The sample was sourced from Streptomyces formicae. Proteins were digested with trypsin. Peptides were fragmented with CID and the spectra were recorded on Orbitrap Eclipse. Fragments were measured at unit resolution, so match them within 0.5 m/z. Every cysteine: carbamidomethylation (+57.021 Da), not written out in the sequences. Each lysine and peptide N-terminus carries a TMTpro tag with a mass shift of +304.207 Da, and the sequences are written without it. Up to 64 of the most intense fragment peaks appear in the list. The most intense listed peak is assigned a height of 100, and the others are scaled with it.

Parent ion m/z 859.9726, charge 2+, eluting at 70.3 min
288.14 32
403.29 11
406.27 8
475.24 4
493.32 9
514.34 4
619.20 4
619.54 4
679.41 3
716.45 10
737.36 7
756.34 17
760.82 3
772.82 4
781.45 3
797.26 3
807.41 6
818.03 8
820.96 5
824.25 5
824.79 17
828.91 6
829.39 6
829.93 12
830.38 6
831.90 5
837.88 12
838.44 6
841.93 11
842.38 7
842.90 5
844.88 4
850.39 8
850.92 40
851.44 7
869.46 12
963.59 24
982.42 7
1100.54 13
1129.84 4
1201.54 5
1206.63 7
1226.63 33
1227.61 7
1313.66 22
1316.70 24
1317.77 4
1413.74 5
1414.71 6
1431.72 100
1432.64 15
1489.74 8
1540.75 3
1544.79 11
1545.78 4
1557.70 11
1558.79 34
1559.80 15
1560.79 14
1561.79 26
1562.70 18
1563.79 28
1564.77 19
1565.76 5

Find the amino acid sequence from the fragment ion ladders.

The uncharged mass of the precursor at m/z 859.9726 (2+) is 1717.931 Da.

y series read C-terminus first; origin at water plus a proton (19.018):
y2 288.14: +269.12 = a gap that fits L/I + R (order open)
y3 403.29: +115.15 = D
y5 619.20: +215.91 = a gap that fits D + T, or E + S (order open)
y6 756.34: +137.14 = H
y7 869.46: +113.12 = L/I
y8 982.42: +112.96 = L/I
y10 1226.63: +244.21 = a gap that fits D + E, or F + P, or L/I + M, or M(+15.99) + P (order open)
y11 1313.66: +87.03 = S
From the last y ion up to MH+: 405.28 = T with the terminal +304.21

The b-ion series, read from the N-terminus, with a start of 1.007 (one proton):
b1 406.27: +405.26 = T with the terminal +304.21
b2 493.32: +87.05 = S
b4 737.36: +244.04 = a gap that fits D + E, or F + P, or L/I + M, or M(+15.99) + P (order open)
b5 850.39: +113.03 = L/I
b6 963.59: +113.20 = L/I
b7 1100.54: +136.95 = H
b8 1201.54: +101.00 = T
b9 1316.70: +115.16 = D
b10 1431.72: +115.02 = D
b11 1544.79: +113.07 = L/I
Last b -> MH+ - H2O (whole peptide): 156.14 = R

The steps fix TS[244.04]LLHTDDLR, where a mass stands for residues that they leave open. Leu and Ile weigh the same, so both are written L.

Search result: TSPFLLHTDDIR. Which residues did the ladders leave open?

PF accounts for the 244.04 gap (calc. 244.121).
The peptide's calculated mass is 1717.932 Da.

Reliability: 99%
Ions assigned: 288.14 is y2; 403.29 is y3; 619.20 is y5; 756.34 is y6; 869.46 is y7; 982.42 is y8; 1226.63 is y10; 1313.66 is y11; 406.27 is b1; 493.32 is b2; 737.36 is b4; 850.39 is b5; 963.59 is b6; 1100.54 is b7; 1201.54 is b8; 1316.70 is b9; 1431.72 is b10; 716.45 is b10 2+; 1544.79 is b11; 475.24 is b2-H2O; 1413.74 is b10-H2O; 1414.71 is b10-NH3; 850.92 is prec-H2O 2+; 1227.61 is y10 M+1; 1317.77 is b9 M+1; 1432.64 is b10 M+1; 1545.78 is b11 M+1